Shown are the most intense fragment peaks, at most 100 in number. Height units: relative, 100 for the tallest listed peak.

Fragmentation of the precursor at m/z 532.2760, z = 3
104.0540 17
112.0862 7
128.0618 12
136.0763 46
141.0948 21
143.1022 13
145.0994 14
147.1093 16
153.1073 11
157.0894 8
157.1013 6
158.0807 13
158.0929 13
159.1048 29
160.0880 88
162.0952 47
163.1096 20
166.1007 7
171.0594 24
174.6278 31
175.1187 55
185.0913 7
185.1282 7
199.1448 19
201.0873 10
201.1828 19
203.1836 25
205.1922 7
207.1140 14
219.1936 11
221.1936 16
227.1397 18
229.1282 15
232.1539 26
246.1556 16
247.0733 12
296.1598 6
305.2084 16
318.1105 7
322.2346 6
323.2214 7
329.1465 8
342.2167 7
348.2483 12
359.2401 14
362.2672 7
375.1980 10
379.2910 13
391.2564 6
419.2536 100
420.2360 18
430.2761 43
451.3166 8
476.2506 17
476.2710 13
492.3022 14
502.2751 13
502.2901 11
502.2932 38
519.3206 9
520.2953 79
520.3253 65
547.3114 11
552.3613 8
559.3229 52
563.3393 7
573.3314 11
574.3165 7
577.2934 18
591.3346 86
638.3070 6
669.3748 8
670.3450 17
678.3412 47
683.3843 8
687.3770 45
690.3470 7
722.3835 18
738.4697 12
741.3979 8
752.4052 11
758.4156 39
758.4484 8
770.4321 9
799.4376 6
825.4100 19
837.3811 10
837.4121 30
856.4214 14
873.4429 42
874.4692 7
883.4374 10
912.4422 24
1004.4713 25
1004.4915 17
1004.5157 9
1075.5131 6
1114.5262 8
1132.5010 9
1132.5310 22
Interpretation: (+304.21)-NTAMDAQEALAR (confidence 99%)
Elemental formula: C58[13C]7H111N20[15N]O23S
Calculated mass: 1593.8088 Da
Precursor error: -1.6 ppm
Share of listed intensity explained: 44%
Protein: Arginine/serine-rich coiled-coil protein 2 (Rsrc2, A2RTL5)
Position in protein: 171-182
Residues whose order the peaks leave open: none
Annotated peaks:
mz,ion
104.05,M immonium
112.09,R-NH3 immonium
158.09,y1-NH3
175.12,y1
185.13,int. AL
201.09,int. EA
229.13,y2-NH3
246.16,y2
247.07,int. MD
318.11,int. AMD
329.15,int. AQE
342.22,y3-NH3
359.24,y3
391.26,a1
419.25,b1
430.28,y4
492.30,a2
502.29,b2-H2O
520.30,b2
559.32,y5
563.34,a3
573.33,b3-H2O
574.32,b3-NH3
591.33,b3
669.37,y6-H2O
670.35,y6-NH3
687.38,y6
722.38,b4
741.40,y7-NH3
758.42,y7
837.41,b5
856.42,y8-NH3
873.44,y8
1004.49,y9
1075.51,y10

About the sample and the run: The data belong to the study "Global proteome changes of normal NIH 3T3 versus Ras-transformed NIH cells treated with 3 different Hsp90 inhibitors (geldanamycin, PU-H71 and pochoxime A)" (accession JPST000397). Taxonomy: Mus musculus. The sample: material: cultured fibroblast cells; time: 24 h treatment; medium: DMEM with 10% fetal bovine serum; mixed in run: normal NIH-3T3 and Ras-transformed NIH-3T3 cells treated with vehicle (DMSO), geldanamycin, PU-H71 or pochoxime A. Digestion: trypsin. Spectra were acquired on TripleTOF 5600.